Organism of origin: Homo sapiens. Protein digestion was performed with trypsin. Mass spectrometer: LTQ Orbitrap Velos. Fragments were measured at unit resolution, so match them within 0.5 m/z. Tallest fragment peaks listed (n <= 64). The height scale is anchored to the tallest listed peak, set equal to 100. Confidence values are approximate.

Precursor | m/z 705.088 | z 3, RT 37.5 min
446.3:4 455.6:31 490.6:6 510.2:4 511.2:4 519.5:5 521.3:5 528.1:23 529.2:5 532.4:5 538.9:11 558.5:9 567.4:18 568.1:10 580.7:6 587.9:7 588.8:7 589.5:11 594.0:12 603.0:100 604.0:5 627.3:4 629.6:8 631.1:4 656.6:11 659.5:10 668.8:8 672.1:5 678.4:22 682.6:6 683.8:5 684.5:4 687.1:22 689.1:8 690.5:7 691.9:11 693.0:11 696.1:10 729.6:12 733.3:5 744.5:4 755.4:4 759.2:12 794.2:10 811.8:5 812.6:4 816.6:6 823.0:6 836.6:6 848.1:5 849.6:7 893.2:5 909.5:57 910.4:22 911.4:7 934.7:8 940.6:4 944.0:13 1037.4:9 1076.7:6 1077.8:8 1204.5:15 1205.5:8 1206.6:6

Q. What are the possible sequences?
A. {"VKTLRDLIHGAPVGKPAANR": 0.99}

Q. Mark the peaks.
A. 455.6 -> y9++, 490.6 -> y10++, 528.1 -> y5, 529.2 -> y5 13C, 538.9 -> b9++, 567.4 -> b10++, 587.9 -> y12++, 603.0 -> b11++, 691.9 -> b13-H2O++ or y14-H2O++, 729.6 -> b14++, 836.6 -> y16++, 893.2 -> y17++, 909.5 -> y9, 910.4 -> y9 13C, 944.0 -> y18++, 1037.4 -> y11, 1076.7 -> b9, 1204.5 -> b11, 1205.5 -> b11 13C